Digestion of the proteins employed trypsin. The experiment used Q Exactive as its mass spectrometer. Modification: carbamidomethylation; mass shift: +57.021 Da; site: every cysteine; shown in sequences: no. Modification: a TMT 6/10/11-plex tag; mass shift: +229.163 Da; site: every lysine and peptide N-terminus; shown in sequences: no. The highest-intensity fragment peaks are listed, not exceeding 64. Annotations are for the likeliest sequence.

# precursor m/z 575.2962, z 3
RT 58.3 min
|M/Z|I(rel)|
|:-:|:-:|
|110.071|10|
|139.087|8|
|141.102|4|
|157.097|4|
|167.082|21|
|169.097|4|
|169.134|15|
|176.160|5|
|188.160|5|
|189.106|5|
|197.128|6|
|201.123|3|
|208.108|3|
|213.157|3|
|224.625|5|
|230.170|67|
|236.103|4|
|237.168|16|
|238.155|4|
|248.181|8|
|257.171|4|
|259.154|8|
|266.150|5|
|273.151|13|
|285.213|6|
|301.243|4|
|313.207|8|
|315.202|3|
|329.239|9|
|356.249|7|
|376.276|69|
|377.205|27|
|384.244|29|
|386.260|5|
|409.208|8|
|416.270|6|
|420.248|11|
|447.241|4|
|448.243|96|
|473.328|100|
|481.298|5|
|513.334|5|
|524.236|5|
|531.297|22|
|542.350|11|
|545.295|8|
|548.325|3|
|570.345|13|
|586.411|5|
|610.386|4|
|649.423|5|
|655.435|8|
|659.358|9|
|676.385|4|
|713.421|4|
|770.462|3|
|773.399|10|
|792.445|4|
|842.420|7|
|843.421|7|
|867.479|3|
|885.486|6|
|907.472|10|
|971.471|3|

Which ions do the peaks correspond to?
int(AP-CO) at 141.102; int(AP) at 169.097; int(PV-CO) at 169.134; int(PV) at 197.128; intact tag at 230.170; y2++ at 237.168; int(APP) at 266.150; y1 at 376.276; b1 at 377.205; b2-CH4SO at 384.244; int(PPVD) at 409.208; a2 at 420.248; b2 at 448.243; y2 at 473.328; b3-CH4SO at 481.298; int(PPVDD) at 524.236; y3-H3PO4 at 542.350; b3 at 545.295; y4-H3PO4 at 655.435; y5-H3PO4 at 770.462; b6-CH4SO at 792.445; y6-H3PO4 at 885.486; b7-CH4SO at 907.472; b7 at 971.471

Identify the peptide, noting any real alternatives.
M(+15.99)APPVDDLS(+79.97)PK (confident)

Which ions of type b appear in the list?
b1, b2, b3 and b7.

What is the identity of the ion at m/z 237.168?
The annotation at m/z 237.168 is y2++, which stands for the last 2 residues (PK), charge 2+.

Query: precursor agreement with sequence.
The error is -0.1 ppm relative to the theoretical m/z of 575.2962.